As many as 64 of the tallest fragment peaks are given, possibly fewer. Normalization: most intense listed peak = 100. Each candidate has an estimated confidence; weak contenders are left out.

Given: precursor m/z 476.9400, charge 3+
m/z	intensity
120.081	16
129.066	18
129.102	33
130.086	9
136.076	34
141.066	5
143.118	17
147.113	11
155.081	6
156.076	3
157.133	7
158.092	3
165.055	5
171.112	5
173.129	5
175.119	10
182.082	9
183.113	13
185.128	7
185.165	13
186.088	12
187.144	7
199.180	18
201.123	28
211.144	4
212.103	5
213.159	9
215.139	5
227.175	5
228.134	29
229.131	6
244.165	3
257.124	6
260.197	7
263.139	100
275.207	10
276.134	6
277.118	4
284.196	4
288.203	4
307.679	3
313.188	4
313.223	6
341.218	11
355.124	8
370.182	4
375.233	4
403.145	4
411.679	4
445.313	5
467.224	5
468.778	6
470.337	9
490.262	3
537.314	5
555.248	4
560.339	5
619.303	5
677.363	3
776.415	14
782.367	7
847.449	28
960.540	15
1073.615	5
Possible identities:
- GAGAVIIASEDAVKK (prob. 99%)
Molecular formula: C62H109N17O21 | Explained intensity: 35% | Bond coverage: 11 of 14 | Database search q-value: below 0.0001 | Species: Mus musculus | Measured neutral mass: 1427.798 Da | Peptide ends: one end was not made by the enzyme
Fragment assignments: 129.102: y1-H2O; 228.134: internal GAV; 847.449: y8; 129.066: b2; 960.540: y9; 776.415: y7; 186.088: b3; 341.218: internal GAVI; 147.113: y1; 275.207: y2; 130.086: y1-NH3; 229.131: a4; 257.124: b4; 560.339: y5; 445.313: y4; 537.314: y10²⁺; 1073.615: y10; 403.145: internal ASED; 284.196: internal AVI; 158.092: a3

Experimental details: Sampled organism(s): Mus musculus. Kidney mitochondrial membranes (20 µg) digested with trypsin in 0.5% deoxycholate for 48 h; deoxycholate removed by ethyl acetate extraction; nano C18 reverse-phase LC, 84 min gradient; Q Exactive Plus, HCD top-10 DDA, label-free. Sample details: material: kidney mitochondrial membranes; genotype: Ndufs4 knockout (-/-); health: Leigh syndrome model; time: age 4-5 weeks. The proteins were cleaved with trypsin. The spectra were recorded with HCD fragmentation.